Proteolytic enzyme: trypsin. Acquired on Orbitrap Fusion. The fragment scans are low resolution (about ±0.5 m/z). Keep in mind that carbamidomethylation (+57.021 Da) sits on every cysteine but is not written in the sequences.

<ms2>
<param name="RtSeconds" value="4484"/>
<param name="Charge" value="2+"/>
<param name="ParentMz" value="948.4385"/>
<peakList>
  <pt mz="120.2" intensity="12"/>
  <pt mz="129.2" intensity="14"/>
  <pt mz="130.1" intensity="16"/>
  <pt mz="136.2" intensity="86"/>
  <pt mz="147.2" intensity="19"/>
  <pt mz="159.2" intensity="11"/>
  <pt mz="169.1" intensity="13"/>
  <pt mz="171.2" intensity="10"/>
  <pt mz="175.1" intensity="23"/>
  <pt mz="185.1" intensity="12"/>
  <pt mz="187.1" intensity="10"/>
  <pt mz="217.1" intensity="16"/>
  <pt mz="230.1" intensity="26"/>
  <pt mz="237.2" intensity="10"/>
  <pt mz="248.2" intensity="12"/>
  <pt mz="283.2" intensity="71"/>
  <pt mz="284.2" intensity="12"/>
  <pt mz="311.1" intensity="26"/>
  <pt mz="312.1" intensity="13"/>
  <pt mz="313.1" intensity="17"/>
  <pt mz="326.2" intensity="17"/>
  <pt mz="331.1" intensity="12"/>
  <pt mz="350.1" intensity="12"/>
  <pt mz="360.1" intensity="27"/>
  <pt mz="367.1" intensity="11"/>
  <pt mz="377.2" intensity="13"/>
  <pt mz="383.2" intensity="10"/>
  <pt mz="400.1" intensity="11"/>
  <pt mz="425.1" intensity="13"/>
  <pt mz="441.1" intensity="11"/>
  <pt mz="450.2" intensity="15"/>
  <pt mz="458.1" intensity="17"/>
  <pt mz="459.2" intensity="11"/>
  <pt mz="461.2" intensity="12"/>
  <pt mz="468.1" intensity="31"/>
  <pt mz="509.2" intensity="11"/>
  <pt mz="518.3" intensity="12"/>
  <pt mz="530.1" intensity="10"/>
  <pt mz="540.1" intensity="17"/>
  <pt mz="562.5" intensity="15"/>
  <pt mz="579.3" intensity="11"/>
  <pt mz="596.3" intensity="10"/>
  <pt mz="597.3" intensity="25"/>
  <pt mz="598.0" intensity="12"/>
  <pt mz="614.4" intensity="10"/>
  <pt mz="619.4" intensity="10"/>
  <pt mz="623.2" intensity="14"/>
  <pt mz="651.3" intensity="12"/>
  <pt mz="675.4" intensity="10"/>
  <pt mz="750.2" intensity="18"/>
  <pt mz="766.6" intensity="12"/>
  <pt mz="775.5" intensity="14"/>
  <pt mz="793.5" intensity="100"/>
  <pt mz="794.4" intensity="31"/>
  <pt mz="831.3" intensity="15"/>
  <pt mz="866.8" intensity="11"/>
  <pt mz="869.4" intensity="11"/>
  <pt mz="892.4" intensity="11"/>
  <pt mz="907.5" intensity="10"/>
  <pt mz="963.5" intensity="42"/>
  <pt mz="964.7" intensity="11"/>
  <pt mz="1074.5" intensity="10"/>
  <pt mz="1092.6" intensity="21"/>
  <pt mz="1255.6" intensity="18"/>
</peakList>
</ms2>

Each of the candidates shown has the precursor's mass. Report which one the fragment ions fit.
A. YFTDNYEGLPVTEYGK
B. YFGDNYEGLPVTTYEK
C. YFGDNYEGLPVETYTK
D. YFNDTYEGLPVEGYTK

D, YFNDTYEGLPVEGYTK. b and y ions matched to peaks: 9 for A, 7 for B, 7 for C and 12 for D.

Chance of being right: 0.99
Labelled peaks: 120.2 Imm-F | 129.2 y1-18 | 130.1 y1-17 | 147.2 y1 | 230.1 y2-18 | 248.2 y2 | 283.2 a2 | 311.1 b2 | 425.1 b3 | 450.2 y4-18 | 468.1 y4 | 540.1 b4 | 579.3 y5-18 | 597.3 y5 | 623.2 b5-18 | 793.5 y7 | 794.4 y7 iso1 | 963.5 y9 | 964.7 y9 iso1 | 1092.6 y10 | 1255.6 y11